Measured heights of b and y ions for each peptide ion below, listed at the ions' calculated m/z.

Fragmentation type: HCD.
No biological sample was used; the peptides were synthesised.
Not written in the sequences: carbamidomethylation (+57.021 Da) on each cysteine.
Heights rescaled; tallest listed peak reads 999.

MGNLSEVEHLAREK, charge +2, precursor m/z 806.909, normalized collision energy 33
147.113 40 y1
189.069 100 b2
276.155 30 y2
303.112 999 b3
416.196 130 b4
432.257 140 y3
491.277 30 y8^2
503.228 30 b5
503.294 340 y4
555.799 40 y9^2
599.315 190 y10^2
616.378 310 y5
632.271 80 b6
655.857 200 y11^2
669.335 90 b12^2
712.878 150 y12^2
731.339 40 b7
733.856 140 b13^2
741.389 270 y13^2
753.437 579 y6
860.382 40 b8
882.479 529 y7
981.548 430 y8
997.441 120 b9
1110.590 390 y9
1181.562 60 b11
1197.622 849 y10
1310.706 100 y11
1337.663 20 b12
1424.749 20 y12
1466.706 10 b13
1481.771 30 y13

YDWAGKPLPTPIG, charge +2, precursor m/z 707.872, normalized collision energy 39
189.123 150 y2
279.098 230 b2
286.176 999 y3
387.224 60 y4
465.177 240 b3
484.277 190 y5
536.214 140 b4
593.235 50 b5
597.361 10 y6
694.413 80 y7
721.330 30 b6
818.383 40 b7
822.508 20 y8
879.530 70 y9
931.467 50 b8
950.567 50 y10
1129.568 20 b10
1136.646 10 y11

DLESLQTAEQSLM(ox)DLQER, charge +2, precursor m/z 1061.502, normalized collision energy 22
304.162 666 y2
432.220 666 y3
660.331 333 y5
807.367 333 y6
858.420 333 b8
882.925 333 y15^2
987.463 333 b9
1007.483 999 y8
1135.541 666 y9
1264.584 666 y10
1335.621 666 y11
1436.669 666 y12
1564.727 333 y13

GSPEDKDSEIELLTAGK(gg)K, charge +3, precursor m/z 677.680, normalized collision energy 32
145.061 40 b2
147.113 50 y1
309.682 20 y5^2
389.251 180 y2
446.272 480 y3
473.193 30 b9^2
486.183 10 b5
517.309 460 y4
529.735 60 b10^2
594.257 100 b11^2
614.278 30 b6
618.357 999 y5
650.799 30 b12^2
729.305 40 b7
731.441 430 y6
816.337 20 b8
844.525 160 y7
943.989 40 y16^2
945.380 310 b9
973.568 80 y8
1058.464 150 b10
1086.652 10 y9
1187.506 340 b11
1300.590 120 b12

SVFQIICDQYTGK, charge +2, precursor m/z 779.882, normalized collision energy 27
147.113 50 y1
187.108 180 b2
204.134 130 y2
305.182 130 y3
334.176 110 b3
462.235 270 b4
468.245 100 y4
575.319 190 b5
596.304 60 y5
613.298 40 y10^2
686.832 150 y11^2
688.403 40 b6
711.331 140 y6
848.433 10 b7
871.361 549 y7
984.445 999 y8
1097.530 539 y9
1225.588 140 y10
1372.657 80 y11

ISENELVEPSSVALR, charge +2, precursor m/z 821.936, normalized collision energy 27
175.119 40 y1
201.123 40 b2
288.203 20 y2
330.166 20 b3
359.240 60 y3
444.209 50 b4
458.309 20 y4
545.341 20 y5
573.251 270 b5
632.373 20 y6
686.336 110 b6
729.425 999 y7
785.404 80 b7
858.468 959 y8
914.447 50 b8
957.536 719 y9
1070.620 350 y10
1199.663 90 y11
1313.706 70 y12
1442.749 20 y13
1529.781 10 y14

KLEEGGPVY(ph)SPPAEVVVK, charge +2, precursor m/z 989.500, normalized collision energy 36
147.113 490 y1
242.186 120 b2
246.181 569 y2
345.250 350 y3
371.229 180 b3
444.318 260 y4
500.271 140 b4
527.236 130 b9^2
557.293 70 b5
570.752 160 b10^2
573.361 30 y5
614.314 240 b6
619.279 150 b11^2
667.805 160 b12^2
682.847 100 y12^2
703.324 130 b13^2
711.367 30 b7
741.451 100 y7
767.845 270 b14^2
810.436 430 b8
817.379 40 b15^2
838.503 869 y8
925.535 290 y9
1053.465 350 b9
1140.497 999 b10
1168.565 170 y10
1237.550 110 b11
1364.686 100 y12
1405.640 80 b13
1421.708 30 y13
1478.729 100 y14
1534.682 160 b14
1633.751 70 b15

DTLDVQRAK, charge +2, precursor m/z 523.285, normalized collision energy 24
147.113 160 y1
217.082 480 b2
330.166 180 b3
358.706 130 y6^2
374.251 120 y3
415.248 919 y7^2
445.193 599 b4
465.772 999 y8^2
502.310 350 y4
544.261 130 b5
601.378 709 y5
716.405 999 y6
828.421 150 b7
829.489 490 y7
899.458 150 b8

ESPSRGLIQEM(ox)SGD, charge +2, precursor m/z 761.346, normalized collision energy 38
134.045 420 y1
191.066 410 y2
217.082 180 b2
278.098 579 y3
425.134 340 y4
484.762 100 b9^2
549.283 130 b10^2
554.176 60 y5
557.268 230 b5
614.289 190 b6
682.235 40 y6
727.373 669 b7
840.457 999 b8
968.516 859 b9
1097.559 779 b10
1244.594 90 b11
1305.610 80 y12

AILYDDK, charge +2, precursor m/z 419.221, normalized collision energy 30
147.113 150 y1
185.128 340 b2
262.140 549 y2
298.213 20 b3
327.161 30 y5^2
377.167 500 y3
540.230 500 y4
653.314 999 y5
766.398 30 y6